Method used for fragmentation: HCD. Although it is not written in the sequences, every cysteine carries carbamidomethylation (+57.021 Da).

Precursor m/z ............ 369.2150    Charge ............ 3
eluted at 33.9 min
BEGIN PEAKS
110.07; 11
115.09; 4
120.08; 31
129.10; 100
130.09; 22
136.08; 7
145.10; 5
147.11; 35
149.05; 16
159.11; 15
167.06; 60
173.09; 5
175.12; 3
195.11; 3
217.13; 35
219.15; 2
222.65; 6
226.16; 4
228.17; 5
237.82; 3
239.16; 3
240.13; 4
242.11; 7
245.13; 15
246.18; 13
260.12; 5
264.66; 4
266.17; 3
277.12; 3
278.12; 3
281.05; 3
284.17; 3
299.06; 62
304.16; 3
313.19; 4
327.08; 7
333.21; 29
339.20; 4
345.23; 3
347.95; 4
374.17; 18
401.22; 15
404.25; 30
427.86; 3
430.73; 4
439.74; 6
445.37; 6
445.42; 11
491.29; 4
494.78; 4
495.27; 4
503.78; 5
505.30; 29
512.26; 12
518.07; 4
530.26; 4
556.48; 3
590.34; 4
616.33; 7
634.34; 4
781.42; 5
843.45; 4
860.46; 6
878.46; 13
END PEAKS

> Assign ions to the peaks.
y1-H2O: 129.10
y1: 147.11
immonium F: 120.08
y4: 404.25
y3: 333.21
y5: 505.30
y1-NH3: 130.09
int PFE: 374.17
y2: 246.18
y8: 878.46
int TAS-H2O: 242.11
y6-H2O: 616.33
y8++: 439.74
y7: 781.42
b2: 228.17
int TAS: 260.12
y9++: 503.78
y9-NH3++: 495.27
b8++: 430.73
y9-H2O++: 494.78
y6: 634.34

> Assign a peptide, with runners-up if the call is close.
1. VKPFETASVK	confident, 99%

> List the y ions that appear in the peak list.
y1, y2, y3, y4, y5, y6, y7, y8 and y9.

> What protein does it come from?
Homeobox protein MSX-2 (MSX2, P35548), residues 96 to 105.

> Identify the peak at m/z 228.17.
What appears at m/z 228.17 is b2, namely the first 2 residues (VK), charge 1+.

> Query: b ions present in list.
b2 and b8.